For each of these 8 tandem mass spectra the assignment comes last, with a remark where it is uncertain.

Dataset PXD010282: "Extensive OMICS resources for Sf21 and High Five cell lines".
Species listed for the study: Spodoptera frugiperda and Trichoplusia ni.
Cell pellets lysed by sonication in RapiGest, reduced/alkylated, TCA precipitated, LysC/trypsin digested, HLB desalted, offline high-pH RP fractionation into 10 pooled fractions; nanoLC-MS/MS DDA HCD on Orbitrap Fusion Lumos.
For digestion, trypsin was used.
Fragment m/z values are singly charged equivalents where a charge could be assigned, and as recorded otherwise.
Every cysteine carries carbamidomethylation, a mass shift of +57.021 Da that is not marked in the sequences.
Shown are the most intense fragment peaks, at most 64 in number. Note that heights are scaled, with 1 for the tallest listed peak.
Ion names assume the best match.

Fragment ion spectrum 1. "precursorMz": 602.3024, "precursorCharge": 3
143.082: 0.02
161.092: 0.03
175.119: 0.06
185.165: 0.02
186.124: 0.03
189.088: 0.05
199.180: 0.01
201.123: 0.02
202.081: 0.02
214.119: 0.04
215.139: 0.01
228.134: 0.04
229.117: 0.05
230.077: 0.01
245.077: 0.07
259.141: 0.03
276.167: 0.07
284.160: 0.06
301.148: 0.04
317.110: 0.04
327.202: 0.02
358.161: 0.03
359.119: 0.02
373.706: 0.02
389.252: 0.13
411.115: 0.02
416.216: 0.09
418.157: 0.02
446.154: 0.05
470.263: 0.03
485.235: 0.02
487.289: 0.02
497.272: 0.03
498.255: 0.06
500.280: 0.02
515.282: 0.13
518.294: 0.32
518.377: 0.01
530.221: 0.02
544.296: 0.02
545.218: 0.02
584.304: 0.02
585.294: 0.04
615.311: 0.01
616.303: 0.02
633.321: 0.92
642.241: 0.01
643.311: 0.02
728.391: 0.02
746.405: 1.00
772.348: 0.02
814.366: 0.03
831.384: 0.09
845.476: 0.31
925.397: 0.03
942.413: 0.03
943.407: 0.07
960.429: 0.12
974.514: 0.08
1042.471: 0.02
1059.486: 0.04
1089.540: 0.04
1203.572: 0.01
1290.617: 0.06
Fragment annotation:
175.119 y1
276.167 y2
389.252 y3
518.294 y4
633.321 y5
746.405 y6
373.706 y6^2
845.476 y7
974.514 y8
1089.540 y9
1290.617 y11
189.088 b2
416.216 b4
515.282 b5
831.384 b8
960.429 b9
1059.486 b10
259.141 y2-NH3
186.124 y3-H2O^2
500.280 y4-H2O
615.311 y5-H2O
728.391 y6-H2O
284.160 b3-H2O
497.272 b5-H2O
498.255 b5-NH3
584.304 b6-H2O
585.294 b6-NH3
814.366 b8-NH3
942.413 b9-H2O
943.407 b9-NH3
1042.471 b10-NH3
161.092 a2
487.289 a5
201.123 int. EV-CO
202.081 int. SN
214.119 int. NV
215.139 int. TI
228.134 int. IN
229.117 int. EV
230.077 int. ND
245.077 int. DE
301.148 int. NVS
317.110 int. SND
327.202 int. INV
358.161 int. IDE
359.119 int. NDE
446.154 int. SNDE
Best hit: STINVSNDEVIDEITR 0.99
Chemical formula: C74H125N21O31 | Mass error: +0.2 ppm

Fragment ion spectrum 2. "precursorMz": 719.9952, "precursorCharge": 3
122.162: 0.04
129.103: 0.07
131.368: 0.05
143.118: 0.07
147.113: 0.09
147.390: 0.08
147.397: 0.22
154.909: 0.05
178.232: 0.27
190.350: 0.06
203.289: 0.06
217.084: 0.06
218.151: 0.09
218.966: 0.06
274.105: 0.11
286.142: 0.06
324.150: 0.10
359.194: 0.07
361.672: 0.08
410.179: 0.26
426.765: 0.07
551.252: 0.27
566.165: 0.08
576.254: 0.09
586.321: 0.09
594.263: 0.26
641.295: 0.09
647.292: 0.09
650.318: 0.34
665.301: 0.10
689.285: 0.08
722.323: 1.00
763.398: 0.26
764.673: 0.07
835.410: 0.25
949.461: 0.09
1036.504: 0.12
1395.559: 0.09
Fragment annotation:
147.113 y1
218.151 y2
551.252 y5
650.318 y6
763.398 y7
949.461 y9
1036.504 y10
410.179 b5
594.263 b7
665.301 b8
722.323 b9
835.410 b10
1395.559 b16
129.103 y1-H2O
586.321 y6-CH4SO
576.254 b7-H2O
647.292 b8-H2O
324.150 b8-H2O^2
689.285 b16-H2O^2
274.105 int. SGE
286.142 int. GID
Best hit: HAGGSPSAGIDGDSGEIVDM(+15.99)AAK 0.99
Chemical formula: C87H140N26O36S | Mass error: -0.3 ppm | From protein: T-complex protein 1 subunit gamma (LOC113503333, A0A7E5WJN2) | Location: 467-489 | Protein's organism: Trichoplusia ni

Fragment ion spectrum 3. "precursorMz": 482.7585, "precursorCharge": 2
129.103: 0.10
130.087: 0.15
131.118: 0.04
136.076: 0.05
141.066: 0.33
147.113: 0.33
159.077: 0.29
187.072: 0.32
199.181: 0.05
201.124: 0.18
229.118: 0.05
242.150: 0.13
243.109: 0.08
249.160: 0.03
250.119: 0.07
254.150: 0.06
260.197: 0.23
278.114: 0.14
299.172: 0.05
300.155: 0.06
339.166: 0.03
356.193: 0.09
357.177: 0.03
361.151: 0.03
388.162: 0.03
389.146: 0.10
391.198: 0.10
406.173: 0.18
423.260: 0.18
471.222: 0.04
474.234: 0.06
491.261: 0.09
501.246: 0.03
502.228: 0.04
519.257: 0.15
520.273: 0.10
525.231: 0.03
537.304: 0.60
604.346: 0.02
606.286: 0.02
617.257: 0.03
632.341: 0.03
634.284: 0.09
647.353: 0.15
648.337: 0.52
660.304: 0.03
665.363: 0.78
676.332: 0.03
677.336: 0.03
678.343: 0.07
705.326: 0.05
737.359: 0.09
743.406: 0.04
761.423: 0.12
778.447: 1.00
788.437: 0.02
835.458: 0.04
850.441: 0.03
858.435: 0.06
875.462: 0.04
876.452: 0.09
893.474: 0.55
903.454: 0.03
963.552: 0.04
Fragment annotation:
147.113 y1
260.197 y2
423.260 y3
537.304 y4
665.363 y5
778.447 y6
893.474 y7
187.072 b2
300.155 b3
705.326 b6
129.103 y1-H2O
130.087 y1-NH3
520.273 y4-NH3
648.337 y5-NH3
761.423 y6-NH3
875.462 y7-H2O
876.452 y7-NH3
525.231 b5-NH3
159.077 a2
201.124 int. DL-CO
229.118 int. DL
242.150 int. LQ
243.109 int. QN
250.119 int. NY-CO
278.114 int. NY
356.193 int. LQN
357.177 int. DLQ
391.198 int. NYI
406.173 int. QNY
471.222 int. DLQN
519.257 int. LQNY
136.076 imm. Y
Best hit: ADLQNYIK 0.99
Chemical formula: C43H69N11O14 | Mass error: -0.1 ppm | From protein: Mitochondrial-processing peptidase subunit beta (LOC113496365, A0A7E5VSV6) | Location: 203-210 | Protein's organism: Trichoplusia ni

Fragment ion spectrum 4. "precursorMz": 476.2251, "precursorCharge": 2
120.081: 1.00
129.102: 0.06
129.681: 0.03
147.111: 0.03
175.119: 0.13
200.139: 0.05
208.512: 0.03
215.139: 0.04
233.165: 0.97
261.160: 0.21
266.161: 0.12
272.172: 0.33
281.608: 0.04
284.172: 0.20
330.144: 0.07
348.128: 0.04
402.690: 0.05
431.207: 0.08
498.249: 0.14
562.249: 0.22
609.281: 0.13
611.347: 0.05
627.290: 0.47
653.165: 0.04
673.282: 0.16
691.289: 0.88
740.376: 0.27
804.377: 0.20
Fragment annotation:
147.111 y1
284.172 y2
431.207 y3
562.249 y4
691.289 y5
804.377 y6
402.690 y6^2
261.160 b2
129.102 y1-H2O
266.161 y2-H2O
498.249 y4-CH4SO
627.290 y5-CH4SO
673.282 y5-H2O
740.376 y6-CH4SO
233.165 a2
120.081 imm. F
Best hit: FLEMM(+15.99)HK 0.98
Chemical formula: C42H66N10O11S2 | Mass error: +0.3 ppm

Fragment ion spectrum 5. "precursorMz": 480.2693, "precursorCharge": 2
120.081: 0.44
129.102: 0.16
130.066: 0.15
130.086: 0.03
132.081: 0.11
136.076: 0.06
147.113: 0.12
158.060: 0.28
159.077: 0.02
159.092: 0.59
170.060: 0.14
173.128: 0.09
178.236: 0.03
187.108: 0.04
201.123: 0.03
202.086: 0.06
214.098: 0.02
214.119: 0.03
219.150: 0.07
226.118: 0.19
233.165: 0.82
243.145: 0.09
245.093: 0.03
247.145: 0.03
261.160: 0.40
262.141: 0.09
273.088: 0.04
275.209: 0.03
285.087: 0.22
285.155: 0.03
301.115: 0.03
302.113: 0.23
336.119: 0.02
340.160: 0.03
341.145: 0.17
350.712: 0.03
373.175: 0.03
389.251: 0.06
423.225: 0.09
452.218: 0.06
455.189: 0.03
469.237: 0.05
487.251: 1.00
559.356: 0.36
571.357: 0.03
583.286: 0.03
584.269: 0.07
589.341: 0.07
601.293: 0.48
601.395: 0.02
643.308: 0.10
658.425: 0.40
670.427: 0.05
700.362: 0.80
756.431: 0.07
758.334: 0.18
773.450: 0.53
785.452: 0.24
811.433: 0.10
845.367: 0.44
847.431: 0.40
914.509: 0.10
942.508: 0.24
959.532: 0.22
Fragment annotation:
147.113 y1
275.209 y2
389.251 y3
559.356 y5
658.425 y6
773.450 y7
302.113 b2
129.102 y1-H2O
130.086 y1-NH3
756.431 y7-NH3
959.532 precursor
285.155 int. GLN
159.092 imm. W
Best hit: WDVGLNKK 0.99
Chemical formula: C44H70N12O12 | Mass error: +0.4 ppm

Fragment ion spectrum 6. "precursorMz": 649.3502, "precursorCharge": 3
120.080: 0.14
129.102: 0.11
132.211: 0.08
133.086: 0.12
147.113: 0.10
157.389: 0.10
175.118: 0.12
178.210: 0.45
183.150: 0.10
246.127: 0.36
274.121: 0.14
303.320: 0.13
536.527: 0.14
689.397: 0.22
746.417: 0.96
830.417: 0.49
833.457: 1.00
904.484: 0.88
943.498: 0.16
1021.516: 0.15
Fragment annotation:
175.118 y1
689.397 y7
746.417 y8
833.457 y9
904.484 y10
274.121 b2
830.417 b8
943.498 b9
246.127 a2
Best hit: CLSEIGLGLVASGGTATALR 0.85
Chemical formula: C82H144N24O28S | Mass error: -0.8 ppm

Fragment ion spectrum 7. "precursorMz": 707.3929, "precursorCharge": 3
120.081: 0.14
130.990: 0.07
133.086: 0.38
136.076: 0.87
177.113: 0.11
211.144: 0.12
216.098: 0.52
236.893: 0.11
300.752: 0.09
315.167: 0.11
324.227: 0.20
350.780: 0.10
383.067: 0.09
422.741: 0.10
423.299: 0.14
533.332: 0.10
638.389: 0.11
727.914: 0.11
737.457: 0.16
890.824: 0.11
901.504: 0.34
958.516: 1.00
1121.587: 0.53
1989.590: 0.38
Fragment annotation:
422.741 y8^2
901.504 y9
958.516 y10
1121.587 y11
216.098 b2
315.167 b3
638.389 b6
737.457 b7
211.144 int. PL
324.227 int. PLL
423.299 int. VPLL
136.076 imm. Y
Best hit: TNVPLLVYVYGGPDTALVTK 0.90
Chemical formula: C99H158N22O29 | Mass error: +0.2 ppm | From protein: Venom dipeptidyl peptidase 4 (LOC113507516, A0A7E5X0F6) | Location: 600-619 | Protein's organism: Trichoplusia ni

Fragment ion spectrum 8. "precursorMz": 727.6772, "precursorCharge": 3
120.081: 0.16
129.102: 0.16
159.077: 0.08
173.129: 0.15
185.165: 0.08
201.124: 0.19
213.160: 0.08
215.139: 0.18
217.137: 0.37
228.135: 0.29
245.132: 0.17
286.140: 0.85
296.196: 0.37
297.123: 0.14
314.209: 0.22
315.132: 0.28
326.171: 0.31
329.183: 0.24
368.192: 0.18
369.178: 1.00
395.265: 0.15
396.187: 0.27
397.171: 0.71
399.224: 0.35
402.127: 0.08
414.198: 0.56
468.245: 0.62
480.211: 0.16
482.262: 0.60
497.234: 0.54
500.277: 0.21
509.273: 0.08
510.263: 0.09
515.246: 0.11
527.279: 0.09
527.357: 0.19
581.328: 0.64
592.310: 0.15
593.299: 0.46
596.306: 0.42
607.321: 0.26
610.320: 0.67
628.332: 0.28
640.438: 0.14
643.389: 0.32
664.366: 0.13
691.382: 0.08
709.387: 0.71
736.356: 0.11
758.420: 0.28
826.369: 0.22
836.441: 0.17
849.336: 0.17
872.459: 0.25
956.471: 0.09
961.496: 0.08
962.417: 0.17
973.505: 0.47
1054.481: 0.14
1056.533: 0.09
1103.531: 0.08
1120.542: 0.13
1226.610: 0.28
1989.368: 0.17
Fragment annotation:
643.389 y6
758.420 y7
872.459 y8
973.505 y9
1120.542 y10
245.132 b2
849.336 b8
962.417 b9
956.471 y9-NH3
217.137 a2
Best hit: MLMDPM(+15.99)GGIVM(+15.99)TNDGNAILR 0.50; or MLM(+15.99)DPMGGIVM(+15.99)TNDGNAILR 0.40